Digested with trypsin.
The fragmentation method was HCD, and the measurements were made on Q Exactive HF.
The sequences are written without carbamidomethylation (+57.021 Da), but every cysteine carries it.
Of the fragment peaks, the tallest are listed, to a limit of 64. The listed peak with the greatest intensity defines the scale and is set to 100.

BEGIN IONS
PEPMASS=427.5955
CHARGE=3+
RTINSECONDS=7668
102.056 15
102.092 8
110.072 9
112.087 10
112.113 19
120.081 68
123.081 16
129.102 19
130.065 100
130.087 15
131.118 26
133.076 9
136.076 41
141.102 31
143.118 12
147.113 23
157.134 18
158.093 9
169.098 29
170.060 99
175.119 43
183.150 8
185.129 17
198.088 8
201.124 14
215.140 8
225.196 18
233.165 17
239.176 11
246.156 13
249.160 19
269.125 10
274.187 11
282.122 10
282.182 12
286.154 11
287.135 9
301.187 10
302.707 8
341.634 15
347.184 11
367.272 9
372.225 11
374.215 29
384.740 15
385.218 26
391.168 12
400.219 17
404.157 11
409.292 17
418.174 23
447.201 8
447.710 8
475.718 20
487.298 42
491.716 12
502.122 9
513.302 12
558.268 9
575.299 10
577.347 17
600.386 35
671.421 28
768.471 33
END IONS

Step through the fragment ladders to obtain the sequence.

Converting the precursor at m/z 427.5955 (3+) to neutral mass gives 1279.765 Da.

For the y series, read from the C-terminus and start from water plus a proton (19.018):
y1 175.119: +156.101 = R
y2 246.156: +71.037 = A
y3 374.215: +128.059 = Q
y4 487.298: +113.083 = L/I
y5 600.386: +113.088 = L/I
y6 671.421: +71.035 = A
y7 768.471: +97.050 = P
MH+ exceeds the last y ion by 512.30, corresponding to unidentified residues

b series, read from the N-terminus, beginning at a proton (1.007):
b2 185.129: +184.122 = possibly A + L/I
b(n) 400.219: +215.090 = possibly N + T, or Q + S
b(n) 513.302: +113.083 = L/I

Reading, N- to C-terminus: [184.122][215.090]LPALLQAR (unresolved stretches are given as masses). Each L may be isoleucine.

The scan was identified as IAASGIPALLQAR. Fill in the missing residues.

184.122 Da is IA, whose residues add up to 184.121.
215.090 Da is ASG, whose residues add up to 215.091.
Peptide mass: 1279.761 Da (calculated).

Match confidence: 99%
Peak annotations: imm(R-17) = 112.087, a_2 = 157.134, y_1-17 = 158.093, y_1 = 175.119, b_2 = 185.129, y_2 = 246.156, int(IPA) = 282.182, int(AASG) = 287.135, a_5 = 372.225, y_3 = 374.215, y_7^2 = 384.740, b_5 = 400.219, y_4 = 487.298, b_6 = 513.302, y_5 = 600.386, y_6 = 671.421, y_7 = 768.471